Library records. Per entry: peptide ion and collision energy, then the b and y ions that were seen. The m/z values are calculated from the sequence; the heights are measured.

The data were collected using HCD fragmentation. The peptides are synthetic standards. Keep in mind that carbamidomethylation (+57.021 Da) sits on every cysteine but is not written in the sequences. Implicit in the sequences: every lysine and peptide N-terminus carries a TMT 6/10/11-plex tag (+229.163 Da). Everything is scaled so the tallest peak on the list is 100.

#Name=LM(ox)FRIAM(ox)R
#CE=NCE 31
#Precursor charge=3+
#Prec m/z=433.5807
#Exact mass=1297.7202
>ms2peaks
175.119:100 [y1], 197.099:5 [y3^2+], 253.641:9 [y4^2+], 322.154:7 [y2], 343.254:65 [b1]
393.191:40 [y3], 397.233:60 [b4^2+], 405.226:14 [y6^2+], 453.775:13 [b5^2+], 478.744:2 [y7^2+]
489.294:55 [b6^2+], 490.290:83 [b2], 506.276:49 [y4], 562.812:26 [b7^2+], 637.358:10 [b3]

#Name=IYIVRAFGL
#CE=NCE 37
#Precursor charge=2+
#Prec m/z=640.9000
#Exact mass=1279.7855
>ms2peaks
132.102:10 [y1], 189.123:32 [y2], 336.192:13 [y3], 343.254:84 [b1], 407.229:1 [y4]
437.789:60 [b5^2+], 473.308:10 [b6^2+], 506.318:53 [b2], 546.842:13 [b7^2+], 563.330:12 [y5]
575.353:16 [b8^2+], 619.402:100 [b3], 662.398:22 [y6], 718.470:34 [b4], 775.482:21 [y7]
938.546:100 [y8]

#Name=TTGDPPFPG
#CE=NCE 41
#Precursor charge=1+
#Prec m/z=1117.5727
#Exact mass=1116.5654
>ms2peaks
173.092:38 [y2], 320.160:4 [y3], 331.218:25 [b1], 417.213:2 [y4], 432.266:12 [b2]
489.287:19 [b3], 514.266:11 [y5], 604.314:100 [b4], 701.367:6 [b5], 798.419:1 [b6]

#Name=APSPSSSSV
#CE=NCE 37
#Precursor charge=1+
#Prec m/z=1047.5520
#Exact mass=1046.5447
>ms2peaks
205.118:6 [y2], 292.150:2 [y3], 301.207:100 [b1], 379.182:3 [y4], 398.260:15 [b2]
466.214:3 [y5], 485.292:41 [b3], 563.267:44 [y6], 650.299:6 [y7], 669.377:8 [b5]
747.352:14 [y8], 756.409:6 [b6], 843.441:5 [b7], 930.473:3 [b8]

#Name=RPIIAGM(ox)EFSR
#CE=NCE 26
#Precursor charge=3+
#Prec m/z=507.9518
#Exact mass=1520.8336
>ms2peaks
175.119:46 [y1], 193.639:9 [b1^2+], 298.708:13 [b3^2+], 355.250:23 [b4^2+], 371.663:6 [y6^2+]
386.271:9 [b1], 390.768:22 [b5^2+], 407.182:6 [y7^2+], 409.219:57 [y3], 419.279:13 [b6^2+]
492.797:24 [b7^2+], 538.262:22 [y4], 557.318:100 [b8^2+], 630.852:42 [b9^2+], 674.368:63 [b10^2+]
742.319:42 [y6], 813.356:44 [y7], 926.440:7 [y8]